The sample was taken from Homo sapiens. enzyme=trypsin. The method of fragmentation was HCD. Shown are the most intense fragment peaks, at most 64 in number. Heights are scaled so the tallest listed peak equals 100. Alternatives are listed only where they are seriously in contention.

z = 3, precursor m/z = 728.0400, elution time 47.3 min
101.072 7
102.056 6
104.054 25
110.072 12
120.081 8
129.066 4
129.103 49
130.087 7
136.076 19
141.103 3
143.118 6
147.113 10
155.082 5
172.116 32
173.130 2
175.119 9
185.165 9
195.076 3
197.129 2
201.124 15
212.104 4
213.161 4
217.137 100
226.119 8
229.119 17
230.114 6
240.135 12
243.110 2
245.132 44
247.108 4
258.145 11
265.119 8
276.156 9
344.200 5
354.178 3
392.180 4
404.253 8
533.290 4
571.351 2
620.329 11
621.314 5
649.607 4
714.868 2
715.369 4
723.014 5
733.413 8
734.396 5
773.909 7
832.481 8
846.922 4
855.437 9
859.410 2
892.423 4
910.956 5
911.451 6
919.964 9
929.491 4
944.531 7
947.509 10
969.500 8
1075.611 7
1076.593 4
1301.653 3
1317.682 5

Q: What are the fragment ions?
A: 101.072 -> imm. Q, 102.056 -> imm. E, 104.054 -> imm. M, 129.103 -> y1-H2O, 130.087 -> y1-NH3, 136.076 -> imm. Y, 147.113 -> y1, 173.130 -> internal LS-CO, 185.165 -> internal LV-CO, 201.124 -> internal LS, 212.104 -> internal TQ-H2O, 213.161 -> internal LV, 217.137 -> a2, 229.119 -> internal VE, 230.114 -> internal TQ, 243.110 -> internal QN, 245.132 -> b2, 247.108 -> internal YT-H2O, 258.145 -> y2-H2O, 265.119 -> internal YT, 276.156 -> y2, 344.200 -> b3, 404.253 -> y3, 533.290 -> y4, 620.329 -> y5, 714.868 -> y12-NH3 2+, 733.413 -> y6, 773.909 -> y13 2+, 832.481 -> y7, 846.922 -> y14-NH3 2+, 855.437 -> y14 2+, 910.956 -> y15-H2O 2+, 911.451 -> y15-NH3 2+, 919.964 -> y15 2+, 929.491 -> y8-H2O, 947.509 -> y8, 969.500 -> y16 2+, 1075.611 -> y9

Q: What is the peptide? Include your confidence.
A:
- MLVEYTQNQKDVLSEKEK - near certain